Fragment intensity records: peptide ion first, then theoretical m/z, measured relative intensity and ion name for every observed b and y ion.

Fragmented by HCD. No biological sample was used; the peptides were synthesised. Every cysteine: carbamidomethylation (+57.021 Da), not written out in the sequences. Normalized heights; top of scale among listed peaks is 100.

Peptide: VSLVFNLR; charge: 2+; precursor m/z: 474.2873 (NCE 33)
549.314; 100 y4
648.383; 81 y5
848.499; 60 y7
761.467; 55 y6
187.108; 22 b2
402.246; 12 y3
175.119; 10 y1
300.192; 8 b3
288.203; 3 y2
324.695; 2 y5²⁺

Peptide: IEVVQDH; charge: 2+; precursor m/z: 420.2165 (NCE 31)
156.077; 100 y1
271.104; 99 y2
243.134; 94 b2
498.231; 56 y4
597.299; 56 y5
399.162; 46 y3
726.342; 43 y6

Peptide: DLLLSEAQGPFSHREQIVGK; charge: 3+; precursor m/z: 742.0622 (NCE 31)
885.450; 100 y16²⁺
229.118; 74 b2
941.992; 63 y17²⁺
342.202; 48 b3
777.413; 36 y14²⁺
742.398; 27 b7
841.934; 23 y15²⁺
677.865; 22 y12²⁺
998.534; 22 y18²⁺
204.134; 10 y2
303.203; 10 y3
649.354; 8 y11²⁺
840.921; 7 b15²⁺
455.286; 6 b4
1354.723; 6 y12
147.113; 4 y1
416.287; 4 y4
829.489; 4 y7
1053.580; 4 y9
1297.701; 4 y11
966.548; 3 y8
673.388; 2 y6
927.478; 2 b9

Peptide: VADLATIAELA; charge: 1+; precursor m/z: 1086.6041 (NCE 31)
286.140; 100 b3
571.309; 100 b6
470.261; 88 b5
399.224; 71 b4
684.393; 50 b7
755.430; 35 b8
884.472; 26 b9
171.113; 12 b2
203.139; 12 y2

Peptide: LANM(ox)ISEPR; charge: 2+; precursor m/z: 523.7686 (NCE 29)
488.246; 100 y4
272.172; 81 y2
601.330; 65 y5
431.708; 51 y7²⁺
862.409; 44 y7
748.366; 29 y6
446.207; 28 b4
185.128; 26 b2
933.446; 19 y8
299.171; 17 b3
401.214; 13 y3
374.687; 11 y6²⁺
467.227; 11 y8²⁺

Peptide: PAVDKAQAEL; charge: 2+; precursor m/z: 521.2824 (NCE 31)
169.097; 100 b2
873.468; 70 y8
944.505; 58 y9
774.399; 38 y7
455.735; 36 b9²⁺
383.193; 26 b4
781.420; 24 b8
132.102; 23 y1
268.166; 23 b3
710.383; 20 b7
910.463; 19 b9
511.287; 13 b5
582.325; 13 b6
391.214; 12 b8²⁺
355.695; 10 b7²⁺
659.372; 9 y6
332.182; 5 y3
261.145; 4 y2
460.240; 4 y4
531.277; 2 y5